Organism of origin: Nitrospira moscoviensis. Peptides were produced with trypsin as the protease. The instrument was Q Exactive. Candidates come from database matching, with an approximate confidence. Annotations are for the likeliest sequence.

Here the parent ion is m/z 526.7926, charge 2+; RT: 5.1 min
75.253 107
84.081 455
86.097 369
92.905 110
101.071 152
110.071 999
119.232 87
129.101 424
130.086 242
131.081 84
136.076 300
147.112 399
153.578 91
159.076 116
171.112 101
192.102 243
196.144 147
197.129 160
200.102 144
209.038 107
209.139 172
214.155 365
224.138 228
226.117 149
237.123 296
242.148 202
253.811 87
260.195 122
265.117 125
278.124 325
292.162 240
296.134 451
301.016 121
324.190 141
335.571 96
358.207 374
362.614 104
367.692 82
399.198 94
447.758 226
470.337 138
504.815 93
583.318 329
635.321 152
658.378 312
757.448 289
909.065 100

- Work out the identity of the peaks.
  147.112 -> y_1, 260.195 -> y_2, 658.378 -> y_6, 757.448 -> y_7, 447.758 -> y_8^2, 159.076 -> b_2, 296.134 -> b_3, 129.101 -> y_1-18, 130.086 -> y_1-17, 278.124 -> b_3-18, 131.081 -> a_2, 399.198 -> int AQQA, 84.081 -> imm. K-17, 86.097 -> imm. L/I, 101.071 -> imm. Q, 110.071 -> imm. H

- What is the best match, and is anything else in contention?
  1) SAHVAQQALK, probability 99%

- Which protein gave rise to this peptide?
  Aconitate hydratase A (acnA, A0A0K2G845), residues 367 to 376.

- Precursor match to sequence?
  The computed m/z is 526.7960; the error is therefore -6.4 ppm.

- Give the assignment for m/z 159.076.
  That peak, m/z 159.076, is b_2: the first 2 residues (SA), charge 1+.